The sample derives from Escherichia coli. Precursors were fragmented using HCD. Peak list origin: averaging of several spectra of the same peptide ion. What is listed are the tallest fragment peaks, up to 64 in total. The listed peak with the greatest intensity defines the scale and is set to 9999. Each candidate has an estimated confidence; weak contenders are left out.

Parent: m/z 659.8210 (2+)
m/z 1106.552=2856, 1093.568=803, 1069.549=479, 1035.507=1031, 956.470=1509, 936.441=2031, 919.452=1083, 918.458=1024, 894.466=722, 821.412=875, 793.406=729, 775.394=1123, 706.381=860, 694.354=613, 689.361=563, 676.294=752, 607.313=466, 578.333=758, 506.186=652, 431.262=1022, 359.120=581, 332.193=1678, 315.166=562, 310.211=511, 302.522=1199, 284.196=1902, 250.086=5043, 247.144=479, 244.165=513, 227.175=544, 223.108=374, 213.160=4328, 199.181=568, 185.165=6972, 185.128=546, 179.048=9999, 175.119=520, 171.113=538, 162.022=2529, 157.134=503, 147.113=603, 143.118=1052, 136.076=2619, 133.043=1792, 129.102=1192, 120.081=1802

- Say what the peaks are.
  179.048 y1 +C[Carbamidomethyl]; 250.086 y2 +A; 607.313 b5; 706.381 b6 +V; 793.406 b7 +S; 956.470 b8 +Y; 1069.549 b9 +L; 689.361 b6-NH3; 775.394 b7-H2O; 133.043 immonium C(cam); 136.076 immonium Y

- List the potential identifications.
  KVYTDVSYLAC[Carbamidomethyl] [very strong, 99%]